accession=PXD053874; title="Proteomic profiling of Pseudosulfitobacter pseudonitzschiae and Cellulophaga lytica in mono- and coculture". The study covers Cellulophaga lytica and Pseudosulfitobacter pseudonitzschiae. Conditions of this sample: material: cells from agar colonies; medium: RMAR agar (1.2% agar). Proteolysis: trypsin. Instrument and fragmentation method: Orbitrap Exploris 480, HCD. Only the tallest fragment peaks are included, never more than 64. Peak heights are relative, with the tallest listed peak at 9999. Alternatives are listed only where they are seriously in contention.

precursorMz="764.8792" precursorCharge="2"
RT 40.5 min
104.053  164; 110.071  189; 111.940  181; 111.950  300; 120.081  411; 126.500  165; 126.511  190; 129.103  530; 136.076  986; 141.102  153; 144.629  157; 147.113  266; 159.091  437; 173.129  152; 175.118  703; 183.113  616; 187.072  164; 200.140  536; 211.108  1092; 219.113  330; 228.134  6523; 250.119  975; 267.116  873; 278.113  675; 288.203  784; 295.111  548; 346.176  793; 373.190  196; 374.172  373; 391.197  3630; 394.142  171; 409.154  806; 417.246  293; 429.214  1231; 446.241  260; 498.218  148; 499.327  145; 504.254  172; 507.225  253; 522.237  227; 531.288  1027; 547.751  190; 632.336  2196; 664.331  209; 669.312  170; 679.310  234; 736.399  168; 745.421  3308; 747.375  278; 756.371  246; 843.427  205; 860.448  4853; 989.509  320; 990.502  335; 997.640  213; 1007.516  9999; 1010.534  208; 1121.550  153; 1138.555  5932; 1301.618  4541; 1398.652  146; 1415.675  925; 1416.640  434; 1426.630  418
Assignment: INYMFDLTNEIR, probability 0.99
Mods: none
Theoretical neutral mass: 1527.7392 Da
Precursor error: +3.1 ppm
Bonds covered: 11 of 11
Neutral mass: 1527.744 Da
Order not shown by the fragments: none
Fragment matches: 104.053 immonium M; 120.081 immonium F; 136.076 immonium Y; 175.118 y1; 200.140 a2; 211.108 b2-17; 228.134 b2; 250.119 int. NY-28; 267.116 int. YM-28; 278.113 int. NY; 288.203 y2; 295.111 int. YM; 373.190 b3-18; 374.172 b3-17; 391.197 b3; 394.142 int. MFD; 409.154 int. NYM; 417.246 y3; 507.225 int. MFDL; 522.237 b4; 531.288 y4; 632.336 y5; 669.312 b5; 745.421 y6; 843.427 y7-17; 860.448 y7; 989.509 y8-18; 1007.516 y8; 1138.555 y9; 1301.618 y10; 1415.675 y11